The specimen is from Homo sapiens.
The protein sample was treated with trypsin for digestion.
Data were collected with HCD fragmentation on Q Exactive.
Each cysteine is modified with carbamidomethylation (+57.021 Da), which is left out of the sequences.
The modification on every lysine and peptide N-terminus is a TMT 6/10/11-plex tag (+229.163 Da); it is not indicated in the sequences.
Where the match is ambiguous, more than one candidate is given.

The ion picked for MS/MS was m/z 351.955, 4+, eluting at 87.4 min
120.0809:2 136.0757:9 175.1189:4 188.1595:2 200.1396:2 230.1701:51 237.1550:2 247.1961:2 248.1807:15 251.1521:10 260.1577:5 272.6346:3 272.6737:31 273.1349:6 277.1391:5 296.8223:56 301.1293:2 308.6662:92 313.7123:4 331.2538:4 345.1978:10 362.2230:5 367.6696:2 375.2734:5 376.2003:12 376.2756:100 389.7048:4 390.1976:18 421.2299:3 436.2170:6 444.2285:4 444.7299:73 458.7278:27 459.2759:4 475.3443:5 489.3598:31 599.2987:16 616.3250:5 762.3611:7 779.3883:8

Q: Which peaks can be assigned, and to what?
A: 136.08 = Y immonium, 230.17 = tag ion, 251.15 = b2²⁺, 273.13 = internal YH-CO, 301.13 = internal YH, 308.67 = b3²⁺, 313.71 = y3²⁺, 345.20 = b1, 376.28 = y1, 390.20 = b4²⁺, 458.73 = b5²⁺, 489.36 = y2, 599.30 = b3-NH3, 616.33 = b3, 762.36 = b4-NH3, 779.39 = b4

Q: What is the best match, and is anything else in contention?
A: DRDYHLK [0.99]

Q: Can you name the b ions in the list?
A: b1, b2, b3, b4 and b5.